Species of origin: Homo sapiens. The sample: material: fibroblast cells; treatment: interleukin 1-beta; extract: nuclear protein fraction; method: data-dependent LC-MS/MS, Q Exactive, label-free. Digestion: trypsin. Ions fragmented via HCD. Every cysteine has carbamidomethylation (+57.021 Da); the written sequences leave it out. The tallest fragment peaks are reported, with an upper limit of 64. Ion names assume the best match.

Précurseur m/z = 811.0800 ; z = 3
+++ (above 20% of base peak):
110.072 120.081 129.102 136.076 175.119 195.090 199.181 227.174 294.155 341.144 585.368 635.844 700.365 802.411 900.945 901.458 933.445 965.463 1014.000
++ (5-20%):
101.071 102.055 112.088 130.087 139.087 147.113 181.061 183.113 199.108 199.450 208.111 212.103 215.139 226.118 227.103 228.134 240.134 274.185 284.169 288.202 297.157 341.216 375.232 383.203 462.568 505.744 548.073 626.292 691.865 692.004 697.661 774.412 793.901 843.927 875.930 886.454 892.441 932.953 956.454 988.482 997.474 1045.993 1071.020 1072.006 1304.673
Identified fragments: y1 = 175.119, y2 = 274.185, y3 = 375.232, y5 = 585.368, y11^2 = 635.844, y12^2 = 700.365, y14^2 = 802.411, y15^2 = 875.930, y16^2 = 932.953, y17^2 = 997.474, y18^2 = 1045.993, y18^3 = 697.661, b2 = 227.174, b3 = 341.216, y14-NH3^2 = 793.901, y15-CH4SO^2 = 843.927, y16-CH4SO^2 = 900.945, y17-CH4SO^2 = 965.463, y18-CH4SO^2 = 1014.000, a2 = 199.181, internal NPE = 341.144, internal REP = 383.203, immonium Q = 101.071, immonium E = 102.055, immonium R-NH3 = 112.088, immonium F = 120.081
Leading candidate: LINPENM(+15.99)GFEQSGQREPLTVR, 90%
Theoretical neutral mass: 2430.1962 Da; Precursor error: +9.0 ppm; Share of listed intensity explained: 54%; Bonds covered: 12 of 20; Protein: Sacsin (SACS, Q9NZJ4); Location: 1443-1463; Observed mass: 2430.218 Da; Residues the ladder does not order: G8-F9, Q11-E16, P17-L18